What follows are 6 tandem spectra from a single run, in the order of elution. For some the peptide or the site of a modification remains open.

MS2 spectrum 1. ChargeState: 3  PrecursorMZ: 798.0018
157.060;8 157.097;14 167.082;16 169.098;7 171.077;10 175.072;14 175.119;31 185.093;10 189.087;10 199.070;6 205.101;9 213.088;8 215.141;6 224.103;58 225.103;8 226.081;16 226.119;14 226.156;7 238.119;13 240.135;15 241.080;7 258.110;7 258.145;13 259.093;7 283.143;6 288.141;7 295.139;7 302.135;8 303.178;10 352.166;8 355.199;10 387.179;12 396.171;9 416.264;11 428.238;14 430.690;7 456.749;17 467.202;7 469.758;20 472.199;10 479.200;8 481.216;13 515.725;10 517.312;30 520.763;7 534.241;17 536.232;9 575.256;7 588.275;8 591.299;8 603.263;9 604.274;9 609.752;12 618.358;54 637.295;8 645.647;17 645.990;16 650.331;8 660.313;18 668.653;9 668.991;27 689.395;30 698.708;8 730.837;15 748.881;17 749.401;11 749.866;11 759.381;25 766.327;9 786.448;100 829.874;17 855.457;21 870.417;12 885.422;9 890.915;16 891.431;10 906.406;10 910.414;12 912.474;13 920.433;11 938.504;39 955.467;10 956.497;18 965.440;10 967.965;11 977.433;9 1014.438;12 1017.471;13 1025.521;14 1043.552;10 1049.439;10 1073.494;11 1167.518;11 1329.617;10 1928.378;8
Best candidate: SSS(+79.97)PGAGGGHSTSTSTS(+79.97)PATTLQR
Conf.: 60%
Other contenders: SSSPGAGGGHS(+79.97)TSTSTS(+79.97)PATTLQR (confidence 10%); SSSPGAGGGHSTS(+79.97)TSTS(+79.97)PATTLQR (confidence 5%); SSSPGAGGGHST(+79.97)STSTS(+79.97)PATTLQR (confidence 5%); anything else (confidence 20%)
From protein: IQ motif and SEC7 domain-containing protein 2 (Iqsec2, Q5DU25)
Identified fragments for the first candidate: 157.060 b2-H2O | 175.072 b2 | 175.119 y1 | 226.119 PGA internal | 283.143 PGAG internal | 303.178 y2 | 416.264 y3 | 428.238 y8-H3PO4²⁺ | 517.312 y4 | 618.358 y5 | 689.395 y6 | 786.448 y7 | 977.433 y20²⁺ | 1043.552 y10-H3PO4 | 1329.617 y12

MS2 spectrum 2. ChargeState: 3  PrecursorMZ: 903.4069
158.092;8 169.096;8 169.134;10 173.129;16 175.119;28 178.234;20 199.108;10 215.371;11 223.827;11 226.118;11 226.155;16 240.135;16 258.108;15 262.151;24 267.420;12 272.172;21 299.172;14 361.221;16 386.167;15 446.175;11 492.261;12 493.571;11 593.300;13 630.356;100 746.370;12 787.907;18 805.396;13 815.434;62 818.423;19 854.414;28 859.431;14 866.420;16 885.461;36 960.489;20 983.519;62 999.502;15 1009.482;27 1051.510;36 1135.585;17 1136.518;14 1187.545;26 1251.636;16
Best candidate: SSGAT(+79.97)PVSGPPPPSASST(+79.97)PAGQPTAVSR
Conf.: 10%
Other contenders: SSGAT(+79.97)PVSGPPPPSAS(+79.97)STPAGQPTAVSR (confidence 10%); SSGAT(+79.97)PVSGPPPPSASS(+79.97)TPAGQPTAVSR (confidence 10%); SSGAT(+79.97)PVSGPPPPS(+79.97)ASSTPAGQPTAVSR (confidence 5%); anything else (confidence 65%)
Identified fragments for the first candidate: 158.092 y1-NH3 | 175.119 y1 | 226.118 PAG internal | 262.151 y2 | 361.221 y3 | 386.167 b5-H3PO4 | 492.261 y10²⁺ | 630.356 y6 | 815.434 y8 | 983.519 y10

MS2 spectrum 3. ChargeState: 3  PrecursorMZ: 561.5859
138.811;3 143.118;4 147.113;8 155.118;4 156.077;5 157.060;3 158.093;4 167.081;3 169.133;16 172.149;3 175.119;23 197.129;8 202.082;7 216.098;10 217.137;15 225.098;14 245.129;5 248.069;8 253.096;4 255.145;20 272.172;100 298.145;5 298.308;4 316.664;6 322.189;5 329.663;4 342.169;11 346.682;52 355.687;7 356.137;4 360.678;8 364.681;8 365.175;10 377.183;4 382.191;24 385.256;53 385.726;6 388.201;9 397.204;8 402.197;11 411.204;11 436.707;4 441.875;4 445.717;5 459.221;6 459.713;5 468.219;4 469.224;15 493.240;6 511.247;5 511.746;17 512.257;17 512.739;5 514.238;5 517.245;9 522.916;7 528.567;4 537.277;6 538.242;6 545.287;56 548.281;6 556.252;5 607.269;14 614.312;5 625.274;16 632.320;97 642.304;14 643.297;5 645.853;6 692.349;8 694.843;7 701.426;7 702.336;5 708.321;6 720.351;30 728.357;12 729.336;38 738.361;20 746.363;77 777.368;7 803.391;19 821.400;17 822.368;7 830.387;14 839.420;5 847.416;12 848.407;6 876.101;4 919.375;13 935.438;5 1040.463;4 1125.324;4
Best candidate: LMHSSS(+79.97)LTNSC(+57.02)IPR
Conf.: 75%
Other contenders: LMHSS(+79.97)SLTNSC(+57.02)IPR (confidence 20%)
From protein: 3',5'-cyclic-AMP phosphodiesterase 4D (Pde4d, Q01063)
Identified fragments for the first candidate: 158.093 y1-NH3 | 175.119 y1 | 202.082 NS internal | 216.098 TN internal | 217.137 a2 | 225.098 HS internal | 248.069 SC(+57.02) internal | 255.145 y2-NH3 | 272.172 y2 | 316.664 y5²⁺ | 356.137 MHS internal | 364.681 y6-H2O²⁺ | 365.175 y6-NH3²⁺ | 382.191 b3 | 385.256 y3 | 469.224 b4 | 538.242 b5-H2O | 545.287 y4 | 556.252 b5 | 614.312 y5-H2O | 625.274 b6-H3PO4 | 632.320 y5 | 728.357 y6-H2O | 729.336 y6-NH3 | 738.361 b7-H3PO4 | 746.363 y6 | 830.387 y7-NH3 | 847.416 y7 | 919.375 b8-H2O

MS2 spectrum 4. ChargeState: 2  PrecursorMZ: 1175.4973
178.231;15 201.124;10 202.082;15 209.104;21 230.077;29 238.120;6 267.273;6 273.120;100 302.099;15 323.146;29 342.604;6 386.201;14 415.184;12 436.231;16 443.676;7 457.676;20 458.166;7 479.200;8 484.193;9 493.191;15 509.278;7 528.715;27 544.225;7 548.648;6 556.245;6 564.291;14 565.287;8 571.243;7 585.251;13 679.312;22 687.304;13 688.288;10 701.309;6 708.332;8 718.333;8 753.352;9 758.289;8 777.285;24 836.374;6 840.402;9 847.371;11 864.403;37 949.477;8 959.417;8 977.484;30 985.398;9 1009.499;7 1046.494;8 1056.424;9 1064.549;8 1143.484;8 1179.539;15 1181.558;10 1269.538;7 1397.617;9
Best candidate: AHNLQDGQLSDTGDLGEDIAS(+79.97)N
Conf.: 98%
Molecular formula: C91H145N28O43P
From protein: Kinesin-like protein KIF21A (Kif21a, Q9QXL2)
Order not fixed by the main ion series: A1-H2, G7-Q8, S10-D11, T12-N22
Identified fragments: 201.124 LS internal | 202.082 y2-H3PO4 | 209.104 b2 | 273.120 y3-H3PO4 | 302.099 GED internal | 323.146 b3 | 386.201 y4-H3PO4 | 415.184 DLGE internal | 436.231 b4 | 564.291 b5 | 679.312 b6 | 687.304 y7-H3PO4 | 718.333 b7-H2O | 847.371 b8-NH3 | 864.403 b8 | 977.484 b9 | 1046.494 b10-H2O | 1179.539 b11

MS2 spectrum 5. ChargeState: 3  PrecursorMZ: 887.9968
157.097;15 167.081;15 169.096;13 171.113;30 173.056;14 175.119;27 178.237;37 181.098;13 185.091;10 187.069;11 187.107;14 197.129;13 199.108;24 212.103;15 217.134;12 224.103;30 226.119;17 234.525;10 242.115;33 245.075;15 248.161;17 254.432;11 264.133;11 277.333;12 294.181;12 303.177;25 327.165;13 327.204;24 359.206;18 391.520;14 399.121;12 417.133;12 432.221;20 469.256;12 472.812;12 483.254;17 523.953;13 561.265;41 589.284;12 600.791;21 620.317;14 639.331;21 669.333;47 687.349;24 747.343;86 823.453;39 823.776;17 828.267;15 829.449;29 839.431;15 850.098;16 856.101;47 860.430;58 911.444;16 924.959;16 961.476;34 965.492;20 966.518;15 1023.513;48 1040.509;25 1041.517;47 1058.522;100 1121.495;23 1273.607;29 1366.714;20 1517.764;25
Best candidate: GDEDFQS(+79.97)DSDS(+79.97)FNPTLWEEQR
Conf.: 45%
Other contenders: GDEDFQSDS(+79.97)DS(+79.97)FNPTLWEEQR (confidence 35%); GDEDFQS(+79.97)DS(+79.97)DSFNPTLWEEQR (confidence 20%)
From protein: Leucine-rich repeat-containing protein 7 (Lrrc7, Q80TE7)
Identified fragments for the first candidate: 173.056 b2 | 175.119 y1 | 303.177 y2 | 399.121 b4-H2O | 417.133 b4 | 432.221 y3 | 561.265 y4 | 747.343 y5 | 860.430 y6 | 961.476 y7 | 1040.509 y8-H2O | 1041.517 y8-NH3 | 1058.522 y8

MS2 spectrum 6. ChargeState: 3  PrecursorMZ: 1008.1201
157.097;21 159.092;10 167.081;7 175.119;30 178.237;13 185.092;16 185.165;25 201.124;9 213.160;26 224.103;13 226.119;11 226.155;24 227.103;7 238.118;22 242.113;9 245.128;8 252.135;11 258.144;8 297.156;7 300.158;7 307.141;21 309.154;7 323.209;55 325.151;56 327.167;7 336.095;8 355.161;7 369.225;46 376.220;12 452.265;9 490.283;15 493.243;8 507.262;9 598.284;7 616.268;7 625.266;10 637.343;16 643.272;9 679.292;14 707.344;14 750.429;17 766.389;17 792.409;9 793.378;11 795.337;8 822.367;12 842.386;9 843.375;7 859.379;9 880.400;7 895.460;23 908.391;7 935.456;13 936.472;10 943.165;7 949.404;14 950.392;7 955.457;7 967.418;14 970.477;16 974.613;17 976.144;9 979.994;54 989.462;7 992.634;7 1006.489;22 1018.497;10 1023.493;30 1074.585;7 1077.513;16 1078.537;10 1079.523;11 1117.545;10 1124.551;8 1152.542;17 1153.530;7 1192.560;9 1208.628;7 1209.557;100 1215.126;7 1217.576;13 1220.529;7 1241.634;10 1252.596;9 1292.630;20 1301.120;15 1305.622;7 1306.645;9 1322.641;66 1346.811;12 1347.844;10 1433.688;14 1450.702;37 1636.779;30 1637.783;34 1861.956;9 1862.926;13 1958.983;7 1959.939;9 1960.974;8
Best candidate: KSEPSS(+79.97)PDHGSSAIEQDLAALDAEMTQK
Conf.: 25%
Other contenders: KSEPSSPDHGSS(+79.97)AIEQDLAALDAEMTQK (confidence 20%); KS(+79.97)EPSSPDHGSSAIEQDLAALDAEMTQK (confidence 15%); KSEPSSPDHGS(+79.97)SAIEQDLAALDAEMTQK (confidence 15%); anything else (confidence 25%)
Identified fragments for the first candidate: 245.128 y4-H2O²⁺ | 258.144 y2-NH3 | 327.167 b3-H2O | 376.220 y3 | 507.262 y4 | 598.284 b6-H3PO4 | 625.266 b13-H3PO4²⁺ | 707.344 y6 | 795.337 b15²⁺ | 822.367 y7 | 935.456 y8 | 989.462 y19²⁺ | 1006.489 y9 | 1077.513 y10 | 1209.557 b24-H3PO4²⁺ | 1305.622 y12 | 1433.688 y13 | 1959.939 y19-H2O

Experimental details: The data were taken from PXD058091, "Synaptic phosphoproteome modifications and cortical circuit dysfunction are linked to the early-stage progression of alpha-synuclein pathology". The sample originates from Mus musculus. Experimental condition: strain: C57; material: sensorimotor cortex homogenate; treatment: monomeric alpha-synuclein (control); time: 3 months post-injection; extract: phosphopeptide enrichment (PolyMAC). Proteolytic enzyme: trypsin. Precursors were fragmented using HCD; instrument: Orbitrap Fusion Lumos.